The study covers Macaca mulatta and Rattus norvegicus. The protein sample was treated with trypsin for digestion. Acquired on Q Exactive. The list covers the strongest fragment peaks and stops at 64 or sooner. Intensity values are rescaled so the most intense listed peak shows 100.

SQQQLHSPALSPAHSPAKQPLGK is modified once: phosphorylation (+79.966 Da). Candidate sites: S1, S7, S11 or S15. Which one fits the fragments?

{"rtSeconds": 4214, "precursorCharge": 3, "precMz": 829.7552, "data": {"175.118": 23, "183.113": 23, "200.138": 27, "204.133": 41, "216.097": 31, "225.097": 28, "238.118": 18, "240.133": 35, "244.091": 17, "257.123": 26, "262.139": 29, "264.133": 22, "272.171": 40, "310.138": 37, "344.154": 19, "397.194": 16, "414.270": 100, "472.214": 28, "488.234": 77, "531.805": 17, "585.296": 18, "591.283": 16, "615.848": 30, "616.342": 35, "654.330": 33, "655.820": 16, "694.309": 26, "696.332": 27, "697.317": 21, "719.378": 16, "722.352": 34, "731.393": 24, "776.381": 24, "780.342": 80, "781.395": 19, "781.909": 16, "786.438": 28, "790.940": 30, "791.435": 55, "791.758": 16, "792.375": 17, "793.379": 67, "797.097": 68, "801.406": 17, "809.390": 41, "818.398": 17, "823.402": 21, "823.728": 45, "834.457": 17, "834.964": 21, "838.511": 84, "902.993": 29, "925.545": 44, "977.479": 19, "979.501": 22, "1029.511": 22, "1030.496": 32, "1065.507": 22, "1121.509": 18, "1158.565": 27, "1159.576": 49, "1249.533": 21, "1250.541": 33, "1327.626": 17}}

For b7 at 809.390 and b9 at 977.479, S11 gives a match and placement on S7 gives none. Placement on S11 fits y10++ at 531.805, y12++ at 615.848 and y9 at 925.545; placement on S15 does not. A modification at S11 accounts for b2 at 216.097, b6 at 722.352 and b7 at 809.390, whereas one at S1 does not. Modified at S11: SQQQLHSPALS[Phospho]PAHSPAKQPLGK.

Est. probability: 0.99
Annotated peaks: 204.133 is y2; 216.097 is b2; 344.154 is b3; 414.270 is y4; 472.214 is b4; 531.805 is y10++; 585.296 is b5; 615.848 is y12++; 722.352 is b6; 776.381 is b15-H3PO4++; 781.395 is a7; 790.940 is y16-H3PO4++; 791.435 is y16-H3PO4++ isotope; 797.097 is p-H3PO4+++; 809.390 is b7; 834.457 is y17-H3PO4++; 834.964 is y17-H3PO4++ isotope; 838.511 is y8; 902.993 is y18-H3PO4++; 925.545 is y9; 977.479 is b9; 1159.576 is b11-H3PO4